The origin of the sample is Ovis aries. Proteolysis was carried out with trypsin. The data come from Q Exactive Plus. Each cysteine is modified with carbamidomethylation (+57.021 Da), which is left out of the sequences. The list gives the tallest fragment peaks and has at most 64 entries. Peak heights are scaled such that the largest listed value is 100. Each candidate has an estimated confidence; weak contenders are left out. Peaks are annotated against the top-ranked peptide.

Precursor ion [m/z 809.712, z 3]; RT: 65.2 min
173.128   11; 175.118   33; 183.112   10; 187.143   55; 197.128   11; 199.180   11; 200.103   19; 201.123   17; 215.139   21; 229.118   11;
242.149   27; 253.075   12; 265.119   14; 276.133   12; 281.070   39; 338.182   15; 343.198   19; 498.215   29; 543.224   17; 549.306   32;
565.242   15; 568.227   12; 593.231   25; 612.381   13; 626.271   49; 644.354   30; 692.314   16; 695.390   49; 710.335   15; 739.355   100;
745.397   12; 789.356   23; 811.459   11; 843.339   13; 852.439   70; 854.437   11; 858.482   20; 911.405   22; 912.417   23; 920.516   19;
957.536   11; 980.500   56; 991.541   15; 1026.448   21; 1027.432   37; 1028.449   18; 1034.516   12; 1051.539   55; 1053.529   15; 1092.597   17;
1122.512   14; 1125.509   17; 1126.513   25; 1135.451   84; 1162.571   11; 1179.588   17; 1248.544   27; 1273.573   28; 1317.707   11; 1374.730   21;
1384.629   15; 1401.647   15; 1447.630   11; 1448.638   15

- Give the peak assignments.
  - y_1, 175.118
- internal PV, 197.128
- internal QA, 200.103
- internal DL-CO, 201.123
- internal DL, 229.118
- internal LQ, 242.149
- a_2, 265.119
- y_2, 338.182
- y_3, 498.215
- internal PVCAD, 543.224
- a_4, 565.242
- b_9 2+, 568.227
- b_4, 593.231
- y_4, 626.271
- y_5, 739.355
- b_6, 789.356
- y_6, 852.439
- y_7, 980.500
- y_8-NH3, 1034.516
- y_8, 1051.539
- b_9, 1135.451
- y_9-NH3, 1162.571
- y_9, 1179.588
- b_10, 1248.544
- b_12, 1447.630
- b_12 isotope, 1448.638

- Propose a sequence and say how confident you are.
  1) YEYHPVCADLQAQILQCYR (prob. 99%)